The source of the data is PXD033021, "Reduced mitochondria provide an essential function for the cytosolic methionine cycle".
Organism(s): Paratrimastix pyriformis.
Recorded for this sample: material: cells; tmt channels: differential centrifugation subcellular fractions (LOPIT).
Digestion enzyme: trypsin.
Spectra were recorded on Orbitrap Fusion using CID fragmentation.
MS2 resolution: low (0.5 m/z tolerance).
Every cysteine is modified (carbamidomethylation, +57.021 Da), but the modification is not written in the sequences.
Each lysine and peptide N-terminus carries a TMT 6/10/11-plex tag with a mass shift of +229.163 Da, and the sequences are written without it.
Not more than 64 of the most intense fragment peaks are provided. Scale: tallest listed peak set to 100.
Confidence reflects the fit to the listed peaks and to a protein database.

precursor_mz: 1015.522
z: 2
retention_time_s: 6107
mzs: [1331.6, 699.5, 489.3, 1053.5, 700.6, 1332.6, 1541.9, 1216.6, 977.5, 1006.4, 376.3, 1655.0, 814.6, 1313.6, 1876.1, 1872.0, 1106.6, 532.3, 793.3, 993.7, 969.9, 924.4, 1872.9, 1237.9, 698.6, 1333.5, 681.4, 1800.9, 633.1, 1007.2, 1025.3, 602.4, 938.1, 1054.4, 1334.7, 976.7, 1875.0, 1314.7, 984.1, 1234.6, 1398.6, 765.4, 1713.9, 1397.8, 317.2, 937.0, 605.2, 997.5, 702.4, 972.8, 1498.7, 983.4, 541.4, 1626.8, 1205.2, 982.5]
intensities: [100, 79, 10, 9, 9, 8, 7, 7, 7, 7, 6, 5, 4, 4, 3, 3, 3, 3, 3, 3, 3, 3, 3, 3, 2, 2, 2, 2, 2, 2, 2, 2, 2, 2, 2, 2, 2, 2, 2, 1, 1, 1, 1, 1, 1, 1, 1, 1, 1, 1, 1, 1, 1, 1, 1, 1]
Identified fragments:
ion	m/z
y2 +LK	489.3
y4 +PI	699.5
y5 +D	814.6
y6 +Y	977.5
y7 +E	1106.6
y8 +M	1237.9
b3 +SSQ	532.3
b5 +TC	793.3
b6 +M	924.4
b7 +E	1053.5
b8 +Y	1216.6
b9 +D	1331.6
b11 +PI	1541.9
b12 +L	1655.0
y4-H2O	681.4
b9-H2O	1313.6
p-H2O(2+)	1006.4
y4 iso1	700.6
b7 iso1	1054.4
b9 iso1	1332.6
ID: SSQTCMEYDPILK [high]
Molecular formula: C82[13C]8H146N18[15N]2O28S2
Explained intensity: 81%
Bond coverage: 8 of 12
Protein: PSI domain-containing protein (PAPYR_1971, A0ABQ8USA2)
Location: 199-211
Species: Paratrimastix pyriformis
Measured neutral mass: 2029.029 Da